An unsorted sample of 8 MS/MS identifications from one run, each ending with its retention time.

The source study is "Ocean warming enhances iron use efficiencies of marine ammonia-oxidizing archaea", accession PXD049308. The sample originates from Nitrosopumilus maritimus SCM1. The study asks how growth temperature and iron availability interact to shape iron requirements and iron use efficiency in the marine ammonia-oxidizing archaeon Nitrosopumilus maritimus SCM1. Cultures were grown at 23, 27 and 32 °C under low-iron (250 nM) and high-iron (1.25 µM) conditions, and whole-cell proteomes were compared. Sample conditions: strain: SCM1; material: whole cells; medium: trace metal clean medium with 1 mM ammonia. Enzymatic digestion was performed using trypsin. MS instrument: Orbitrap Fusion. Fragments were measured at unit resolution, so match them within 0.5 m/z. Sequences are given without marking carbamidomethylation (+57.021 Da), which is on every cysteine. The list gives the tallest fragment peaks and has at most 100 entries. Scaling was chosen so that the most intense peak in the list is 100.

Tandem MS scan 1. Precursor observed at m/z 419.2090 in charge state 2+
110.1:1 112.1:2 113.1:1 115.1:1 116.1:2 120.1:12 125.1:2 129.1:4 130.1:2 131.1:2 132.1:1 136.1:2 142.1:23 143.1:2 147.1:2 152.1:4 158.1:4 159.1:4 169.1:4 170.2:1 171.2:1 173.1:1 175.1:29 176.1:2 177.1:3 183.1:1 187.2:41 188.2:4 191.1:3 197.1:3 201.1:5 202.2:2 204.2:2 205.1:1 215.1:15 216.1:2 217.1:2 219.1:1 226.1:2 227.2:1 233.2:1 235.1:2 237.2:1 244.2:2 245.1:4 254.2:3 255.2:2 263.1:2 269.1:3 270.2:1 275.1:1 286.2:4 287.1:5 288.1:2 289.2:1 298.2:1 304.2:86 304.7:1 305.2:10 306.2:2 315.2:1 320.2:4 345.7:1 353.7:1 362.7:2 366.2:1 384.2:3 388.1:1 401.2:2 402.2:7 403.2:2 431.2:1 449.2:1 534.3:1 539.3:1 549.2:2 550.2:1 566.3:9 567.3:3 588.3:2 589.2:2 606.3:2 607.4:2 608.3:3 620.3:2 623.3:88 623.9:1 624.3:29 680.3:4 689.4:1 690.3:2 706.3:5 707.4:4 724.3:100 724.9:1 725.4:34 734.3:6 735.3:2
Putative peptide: ITGFDER
Reliability: 99%
Close rivals: none
Matched peaks: y6 (724.3) | y5 (623.3) | y2 (304.2) | a2 (187.2) | y1 (175.1) | b2 (215.1) | F immonium (120.1) | y4 (566.3) | y2-NH3 (287.1) | y6-H2O (706.3) | y1-NH3 (158.1) | y2-H2O (286.2) | b2-H2O (197.1) | y4 13C (567.3) | b3-H2O (254.2) | y5-NH3 (606.3)
Eluted at 10.0 min

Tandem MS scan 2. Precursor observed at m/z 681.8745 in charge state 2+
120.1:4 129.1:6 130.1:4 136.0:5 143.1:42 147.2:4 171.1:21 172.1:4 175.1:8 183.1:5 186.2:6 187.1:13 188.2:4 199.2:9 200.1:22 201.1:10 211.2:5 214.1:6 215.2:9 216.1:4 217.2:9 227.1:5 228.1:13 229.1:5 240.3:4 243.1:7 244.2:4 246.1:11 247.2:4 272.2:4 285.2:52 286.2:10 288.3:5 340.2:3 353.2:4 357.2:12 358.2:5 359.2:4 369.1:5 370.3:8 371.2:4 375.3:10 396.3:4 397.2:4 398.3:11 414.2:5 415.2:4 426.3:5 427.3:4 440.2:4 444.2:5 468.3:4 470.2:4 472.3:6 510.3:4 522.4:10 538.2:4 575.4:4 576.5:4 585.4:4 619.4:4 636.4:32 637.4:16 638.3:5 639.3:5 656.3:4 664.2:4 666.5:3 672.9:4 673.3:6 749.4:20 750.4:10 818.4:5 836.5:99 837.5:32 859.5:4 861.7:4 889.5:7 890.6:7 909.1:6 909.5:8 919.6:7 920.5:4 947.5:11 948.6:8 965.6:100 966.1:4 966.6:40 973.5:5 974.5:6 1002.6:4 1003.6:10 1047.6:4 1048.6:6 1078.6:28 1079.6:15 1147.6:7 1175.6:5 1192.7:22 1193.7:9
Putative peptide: GINLESINFSLR
Reliability: 99%
Close rivals: none
Matched peaks: y8 (965.6) | y7 (836.5) | b3 (285.2) | a2 (143.1) | y7 13C (837.5) | y5 (636.4) | y9 (1078.6) | y10 (1192.7) | b2 (171.1) | y6 (749.4) | y5 13C (637.4) | y9 13C (1079.6) | y3-H2O (357.2) | y8-H2O (947.5) | b4 (398.3) | y4 (522.4) | y6 13C (750.4) | y3 (375.3) | y10 13C (1193.7) | y8-H2O 13C (948.6) | y1 (175.1) | a4 (370.3) | y2 (288.3) | y10-NH3 (1175.6) | y7-H2O (818.4) | F immonium (120.1) | b5-NH3 (510.3) | a10 (1047.6) | y5-NH3 (619.4)
Eluted at 41.4 min

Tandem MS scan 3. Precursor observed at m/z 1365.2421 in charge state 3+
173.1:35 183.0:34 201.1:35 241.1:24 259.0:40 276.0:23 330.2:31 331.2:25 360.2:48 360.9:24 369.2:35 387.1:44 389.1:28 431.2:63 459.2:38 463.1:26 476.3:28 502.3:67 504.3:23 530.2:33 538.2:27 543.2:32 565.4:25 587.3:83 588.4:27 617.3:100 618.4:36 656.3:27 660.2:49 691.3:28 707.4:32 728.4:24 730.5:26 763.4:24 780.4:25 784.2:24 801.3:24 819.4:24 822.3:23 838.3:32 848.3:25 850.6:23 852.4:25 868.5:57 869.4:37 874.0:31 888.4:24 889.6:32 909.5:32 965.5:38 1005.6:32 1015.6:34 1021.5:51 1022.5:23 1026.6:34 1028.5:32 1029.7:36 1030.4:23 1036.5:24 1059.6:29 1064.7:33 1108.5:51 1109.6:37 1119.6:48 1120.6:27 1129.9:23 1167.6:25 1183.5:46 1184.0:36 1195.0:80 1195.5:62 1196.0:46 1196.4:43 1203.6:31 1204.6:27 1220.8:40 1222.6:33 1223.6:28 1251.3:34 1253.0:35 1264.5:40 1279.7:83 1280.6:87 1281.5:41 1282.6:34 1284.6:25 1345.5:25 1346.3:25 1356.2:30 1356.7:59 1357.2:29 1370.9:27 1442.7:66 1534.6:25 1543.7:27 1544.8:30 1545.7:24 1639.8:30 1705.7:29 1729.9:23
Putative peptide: TVEEQPIACTM(+15.99)QWDPMCGVDGETYGNSCMLDAANVK
Reliability: 90%
Close rivals: TVEEQPIACTMQWDPM(+15.99)CGVDGETYGNSCMLDAANVK (5%)
Same sequence; the site is what is uncertain.
Matched peaks for the leading candidate: y6 (617.3) | b5 (587.3) | y12 (1279.7) | y22²⁺ (1195.0) | y5 (502.3) | y13 (1442.7) | y4 (431.2) | b8 (868.5) | y10 (1108.5) | y9 (1021.5) | y3 (360.2) | b20²⁺ (1183.5) | b4 (459.2) | y10 13C (1109.6) | b8 13C (869.4) | y6 13C (618.4) | b2 (201.1) | a2 (173.1) | y11 (1222.6) | b9 (1028.5) | b3 (330.2) | y14 13C (1544.8) | b14 or y30²⁺ (1705.7) | y11 13C (1223.6) | y14 (1543.7) | b5 13C (588.4) | a6 (656.3) | y7 (730.5) | y24²⁺ (1345.5) | b10²⁺ (565.4) | b7-NH3 (780.4) | y9 13C (1022.5) | y16 (1729.9)
Eluted at 40.9 min

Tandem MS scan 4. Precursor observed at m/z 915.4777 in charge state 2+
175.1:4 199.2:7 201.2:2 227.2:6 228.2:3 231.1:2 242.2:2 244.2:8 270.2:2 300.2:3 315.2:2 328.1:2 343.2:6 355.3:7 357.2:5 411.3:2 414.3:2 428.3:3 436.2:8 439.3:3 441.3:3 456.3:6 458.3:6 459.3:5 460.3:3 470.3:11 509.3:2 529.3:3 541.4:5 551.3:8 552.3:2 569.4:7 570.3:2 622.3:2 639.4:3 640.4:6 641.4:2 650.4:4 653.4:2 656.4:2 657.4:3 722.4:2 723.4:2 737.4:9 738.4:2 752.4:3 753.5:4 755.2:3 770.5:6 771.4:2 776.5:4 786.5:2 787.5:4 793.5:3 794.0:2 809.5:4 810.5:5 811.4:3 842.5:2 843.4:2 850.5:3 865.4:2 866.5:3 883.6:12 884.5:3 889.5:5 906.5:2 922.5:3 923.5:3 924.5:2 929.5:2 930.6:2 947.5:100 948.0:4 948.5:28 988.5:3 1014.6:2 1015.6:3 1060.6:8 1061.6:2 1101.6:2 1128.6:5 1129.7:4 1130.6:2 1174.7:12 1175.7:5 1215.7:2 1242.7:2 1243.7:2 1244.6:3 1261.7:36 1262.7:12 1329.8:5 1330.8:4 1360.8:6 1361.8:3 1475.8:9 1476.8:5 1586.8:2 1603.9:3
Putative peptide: IIQDVSNIPISVDTCR
Reliability: 99%
Close rivals: none
Matched peaks: y8 (947.5) | y11 (1261.7) | y11 13C (1262.7) | b8 (883.6) | y10 (1174.7) | b4 (470.3) | y6 (737.4) | y13 (1475.8) | y9 (1060.6) | y3 (436.2) | y4 (551.3) | b5 (569.4) | a2 (199.2) | b3 (355.3) | b7 (770.5) | y12 (1360.8) | b2 (227.2) | y13 13C (1476.8) | y10 13C (1175.7) | a5 (541.4) | y5 (650.4) | b7-NH3 (753.5) | y1 (175.1) | y11-NH3 (1244.6) | y12 13C (1361.8) | b7-H2O (752.4) | b6-NH3 (639.4) | b8-NH3 (866.5) | y7 (850.5) | b8 13C (884.5) | y14 (1603.9) | y9 13C (1061.6) | y8-H2O (929.5) | b5 13C (570.3) | b7 13C (771.4) | b6 (656.4) | y14-NH3 (1586.8)
Eluted at 28.7 min

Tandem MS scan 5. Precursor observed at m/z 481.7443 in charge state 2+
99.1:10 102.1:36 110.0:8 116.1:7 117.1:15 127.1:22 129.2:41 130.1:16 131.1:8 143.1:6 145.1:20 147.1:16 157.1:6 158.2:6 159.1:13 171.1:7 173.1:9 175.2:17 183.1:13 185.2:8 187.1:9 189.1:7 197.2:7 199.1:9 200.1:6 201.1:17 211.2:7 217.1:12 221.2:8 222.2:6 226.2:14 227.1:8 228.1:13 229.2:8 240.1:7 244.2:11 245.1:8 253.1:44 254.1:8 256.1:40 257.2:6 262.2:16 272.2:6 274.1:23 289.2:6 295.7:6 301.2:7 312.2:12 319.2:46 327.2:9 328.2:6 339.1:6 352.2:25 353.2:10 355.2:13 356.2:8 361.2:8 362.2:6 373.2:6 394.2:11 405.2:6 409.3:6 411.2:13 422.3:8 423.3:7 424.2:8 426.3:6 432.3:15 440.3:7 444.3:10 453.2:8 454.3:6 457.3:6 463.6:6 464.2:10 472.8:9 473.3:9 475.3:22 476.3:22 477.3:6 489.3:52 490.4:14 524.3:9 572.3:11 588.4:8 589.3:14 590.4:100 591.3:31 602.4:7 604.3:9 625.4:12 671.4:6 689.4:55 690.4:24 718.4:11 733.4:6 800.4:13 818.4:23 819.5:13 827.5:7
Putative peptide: GSEVTGIGDK
Reliability: 99%
Close rivals: none
Matched peaks: y6 (590.4) | y7 (689.4) | y5 (489.3) | y3 (319.2) | y1-H2O (129.2) | b3-H2O (256.1) | y6 13C (591.3) | y7 13C (690.4) | b3 (274.1) | y8 (818.4) | b2-H2O (127.1) | b2 (145.1) | y2 (262.2) | y1 (147.1) | a2 (117.1) | y4 (432.3) | y5 13C (490.4) | b4-H2O (355.2) | y8 13C (819.5) | y8-H2O (800.4) | y2-H2O (244.2) | y6-H2O (572.3) | parent-H2O²⁺ (472.8) | y9²⁺ (453.2) | y3-H2O (301.2) | y7-H2O (671.4) | b4 (373.2) | y6²⁺ (295.7)
Eluted at 6.7 min

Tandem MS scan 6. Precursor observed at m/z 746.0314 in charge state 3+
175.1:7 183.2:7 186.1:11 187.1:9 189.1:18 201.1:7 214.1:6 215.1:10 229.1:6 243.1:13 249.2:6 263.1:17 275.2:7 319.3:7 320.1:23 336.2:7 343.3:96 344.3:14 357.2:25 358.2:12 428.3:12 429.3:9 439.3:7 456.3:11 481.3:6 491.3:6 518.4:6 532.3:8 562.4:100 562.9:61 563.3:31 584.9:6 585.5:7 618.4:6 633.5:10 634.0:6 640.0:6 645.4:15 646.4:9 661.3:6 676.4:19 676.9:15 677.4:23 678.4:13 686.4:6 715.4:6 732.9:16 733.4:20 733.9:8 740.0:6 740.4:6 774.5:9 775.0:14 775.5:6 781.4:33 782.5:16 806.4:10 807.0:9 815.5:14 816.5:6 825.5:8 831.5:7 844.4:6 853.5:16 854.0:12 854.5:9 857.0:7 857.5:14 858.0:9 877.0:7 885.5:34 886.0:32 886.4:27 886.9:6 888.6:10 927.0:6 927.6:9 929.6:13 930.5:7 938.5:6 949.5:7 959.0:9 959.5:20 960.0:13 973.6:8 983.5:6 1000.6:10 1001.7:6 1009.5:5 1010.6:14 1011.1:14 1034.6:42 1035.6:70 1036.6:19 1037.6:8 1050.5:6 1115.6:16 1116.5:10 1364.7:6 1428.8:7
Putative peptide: MGMFGTM(+15.99)IIDPAIRPMDPAR
Reliability: 98%
Close rivals: none
Matched peaks: y10²⁺ (562.4) | y3 (343.3) | y16²⁺ or b8 (885.5) | b3 (320.1) | y13²⁺ (733.4) | y12²⁺ (676.4) | b2 (189.1) | b15-H2O²⁺ (815.5) | y14²⁺ (806.4) | y17²⁺ (959.0) | y7-NH3 (825.5) | y15²⁺ (857.0) | y1 (175.1) | y6 (686.4) | y9-NH3 (1009.5)
Eluted at 40.6 min

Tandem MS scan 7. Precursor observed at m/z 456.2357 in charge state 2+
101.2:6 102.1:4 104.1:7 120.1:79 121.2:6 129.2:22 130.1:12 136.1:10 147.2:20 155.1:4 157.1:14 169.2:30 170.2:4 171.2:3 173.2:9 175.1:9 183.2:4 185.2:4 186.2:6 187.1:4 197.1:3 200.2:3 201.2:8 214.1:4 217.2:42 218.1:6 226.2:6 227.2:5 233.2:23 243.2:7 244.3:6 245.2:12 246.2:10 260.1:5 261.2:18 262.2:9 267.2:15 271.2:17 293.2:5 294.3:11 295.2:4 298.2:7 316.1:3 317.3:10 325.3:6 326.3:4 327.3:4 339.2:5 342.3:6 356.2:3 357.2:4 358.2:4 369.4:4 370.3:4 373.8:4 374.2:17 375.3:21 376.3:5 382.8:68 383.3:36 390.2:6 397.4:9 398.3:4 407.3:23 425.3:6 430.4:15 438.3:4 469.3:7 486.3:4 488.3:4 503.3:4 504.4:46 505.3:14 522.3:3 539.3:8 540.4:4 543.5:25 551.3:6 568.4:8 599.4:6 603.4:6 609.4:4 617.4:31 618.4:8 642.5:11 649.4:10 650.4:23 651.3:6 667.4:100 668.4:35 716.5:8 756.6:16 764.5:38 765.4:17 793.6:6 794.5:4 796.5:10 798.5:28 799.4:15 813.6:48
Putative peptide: IFFENNK
Reliability: 95%
Close rivals: none
Matched peaks: F immonium (120.1) | y4 (504.4) | y6 (798.5) | a2 (233.2) | y1-H2O (129.2) | y3 (375.3) | y1 (147.2) | y2 or b2 (261.2) | y6 13C (799.4) | y4 13C (505.3) | b3-H2O (390.2) | y3 13C (376.3) | y4-H2O (486.3)
Eluted at 19.5 min

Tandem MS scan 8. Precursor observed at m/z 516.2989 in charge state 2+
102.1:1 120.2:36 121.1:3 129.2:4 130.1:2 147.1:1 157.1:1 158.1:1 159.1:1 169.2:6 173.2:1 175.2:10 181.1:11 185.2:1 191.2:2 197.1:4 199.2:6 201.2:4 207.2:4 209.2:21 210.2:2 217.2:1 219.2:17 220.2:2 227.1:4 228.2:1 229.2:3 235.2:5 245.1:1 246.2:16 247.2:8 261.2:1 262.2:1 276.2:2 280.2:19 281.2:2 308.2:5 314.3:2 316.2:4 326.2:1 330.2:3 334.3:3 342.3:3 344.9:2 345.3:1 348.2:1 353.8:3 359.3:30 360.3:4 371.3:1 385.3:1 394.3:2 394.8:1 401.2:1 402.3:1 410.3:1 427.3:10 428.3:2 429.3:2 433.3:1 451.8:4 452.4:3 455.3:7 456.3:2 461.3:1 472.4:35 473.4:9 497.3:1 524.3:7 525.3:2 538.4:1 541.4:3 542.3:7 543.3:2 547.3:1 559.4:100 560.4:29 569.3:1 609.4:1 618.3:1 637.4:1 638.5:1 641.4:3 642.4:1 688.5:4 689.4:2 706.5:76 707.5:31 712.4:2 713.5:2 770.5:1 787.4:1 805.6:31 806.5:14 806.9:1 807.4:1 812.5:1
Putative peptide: EPVFSIIAR
Reliability: 99%
Close rivals: none
Matched peaks: y5 (559.4) | y6 (706.5) | F immonium (120.2) | y4 (472.4) | y7 (805.6) | y6 13C (707.5) | y3 (359.3) | b2-H2O (209.2) | y5²⁺ (280.2) | y2 (246.2) | y7 13C (806.5) | y1 (175.2) | a2 (199.2) | b3-H2O (308.2) | y3 13C (360.3) | y6-H2O (688.5) | b2 (227.1) | y8²⁺ (451.8) | y5-H2O (541.4) | y6²⁺ (353.8) | y2-NH3 (229.2) | y3-NH3 (342.3)
Eluted at 31.7 min